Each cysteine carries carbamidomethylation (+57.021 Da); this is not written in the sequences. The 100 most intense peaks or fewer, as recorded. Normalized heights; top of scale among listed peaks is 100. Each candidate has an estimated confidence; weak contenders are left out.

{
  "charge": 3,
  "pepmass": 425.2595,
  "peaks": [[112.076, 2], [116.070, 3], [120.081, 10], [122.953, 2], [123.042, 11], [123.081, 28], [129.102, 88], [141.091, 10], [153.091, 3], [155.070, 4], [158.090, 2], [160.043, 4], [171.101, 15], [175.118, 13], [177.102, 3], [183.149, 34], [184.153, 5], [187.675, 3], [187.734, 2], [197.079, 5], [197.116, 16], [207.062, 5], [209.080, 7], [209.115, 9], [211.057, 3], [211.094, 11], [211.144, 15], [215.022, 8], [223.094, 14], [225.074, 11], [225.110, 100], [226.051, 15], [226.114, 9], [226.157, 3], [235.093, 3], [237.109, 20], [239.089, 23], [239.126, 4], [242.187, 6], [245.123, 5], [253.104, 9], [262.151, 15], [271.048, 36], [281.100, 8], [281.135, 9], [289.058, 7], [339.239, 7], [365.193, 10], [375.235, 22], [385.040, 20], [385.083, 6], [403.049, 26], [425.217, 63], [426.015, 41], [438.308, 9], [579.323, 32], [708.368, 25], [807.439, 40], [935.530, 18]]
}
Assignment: KPLKVEGFLSR
Assignment confidence: confident
Mods: none | Chemical formula: C59H100N16O15 | Theoretical neutral mass: 1272.7554 Da | Bonds covered: 8 of 10 | From protein: Small ribosomal subunit protein uS9 (rpsI, Q31L34) | Residues: 101-111 | Species: Synechococcus elongatus
Assignments: 120.08 [immonium F]; 158.09 [y(1)-NH3]; 175.12 [y(1)]; 226.16 [b(2)]; 245.12 [y(2)-NH3]; 262.15 [y(2)]; 339.24 [b(3)]; 375.24 [y(3)]; 438.31 [internal PLKV]; 579.32 [y(5)]; 708.37 [y(6)]; 807.44 [y(7)]; 935.53 [y(8)]

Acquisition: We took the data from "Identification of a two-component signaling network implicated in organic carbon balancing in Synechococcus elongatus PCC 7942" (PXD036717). Derived from Synechococcus elongatus PCC 7942 = FACHB-805. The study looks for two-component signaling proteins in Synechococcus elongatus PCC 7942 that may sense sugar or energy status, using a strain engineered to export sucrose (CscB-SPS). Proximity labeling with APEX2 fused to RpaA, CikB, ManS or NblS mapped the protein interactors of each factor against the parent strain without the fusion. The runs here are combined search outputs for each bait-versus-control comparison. Recorded for this sample: strain: PCC 7942; material: cells; genotype: sucrose export strain (CscB-SPS); extract: streptavidin-enriched biotinylated proteins; comparison: CikB-APEX2 bait versus parent strain without fusion. The digesting enzyme was trypsin. Recorded on Q Exactive. Charge deconvolution was applied to those fragments whose charge was readable.